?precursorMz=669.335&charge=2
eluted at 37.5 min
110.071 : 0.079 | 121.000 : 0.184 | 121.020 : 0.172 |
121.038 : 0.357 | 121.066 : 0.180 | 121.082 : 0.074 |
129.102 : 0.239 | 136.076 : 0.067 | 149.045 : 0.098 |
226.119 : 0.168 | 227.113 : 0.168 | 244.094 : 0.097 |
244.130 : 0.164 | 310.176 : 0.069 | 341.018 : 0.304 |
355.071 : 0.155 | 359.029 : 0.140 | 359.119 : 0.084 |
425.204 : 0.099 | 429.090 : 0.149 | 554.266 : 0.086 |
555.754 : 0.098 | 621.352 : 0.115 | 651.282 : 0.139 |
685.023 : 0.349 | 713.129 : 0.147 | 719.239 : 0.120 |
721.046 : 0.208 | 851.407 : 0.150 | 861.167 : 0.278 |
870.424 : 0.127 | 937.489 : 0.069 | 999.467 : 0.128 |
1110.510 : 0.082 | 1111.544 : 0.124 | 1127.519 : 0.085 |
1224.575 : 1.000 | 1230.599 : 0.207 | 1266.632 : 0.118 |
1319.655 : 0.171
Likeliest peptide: LPQESWQNKHA (confidence 0.99)
Modifications: none | Share of listed intensity explained: 33% | Cleavages seen: 5 of 10 | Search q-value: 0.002 | Neutral mass: 1336.655 Da | Residues whose order the peaks leave open: S5-K9, H10-A11
Identified fragments:
- y10+, 1224.58
- b10-H2O+, 1230.60
- y2+, 227.11
- b7-H2O+, 851.41
- y8+, 999.47
- y7+, 870.42
- b9+, 1111.54
- y9-NH3++, 555.75
- y9+, 1127.52
- y9-NH3+, 1110.51
- immonium H, 110.07

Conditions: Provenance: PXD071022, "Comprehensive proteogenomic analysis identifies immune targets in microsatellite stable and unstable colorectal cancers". The sample comes from Homo sapiens. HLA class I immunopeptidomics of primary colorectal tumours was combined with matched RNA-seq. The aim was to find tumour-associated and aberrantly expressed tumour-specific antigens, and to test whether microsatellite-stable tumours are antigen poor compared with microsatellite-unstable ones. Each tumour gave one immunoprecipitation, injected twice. A protease was not used on the sample before the peptides were measured. Instrument: Orbitrap Ascend.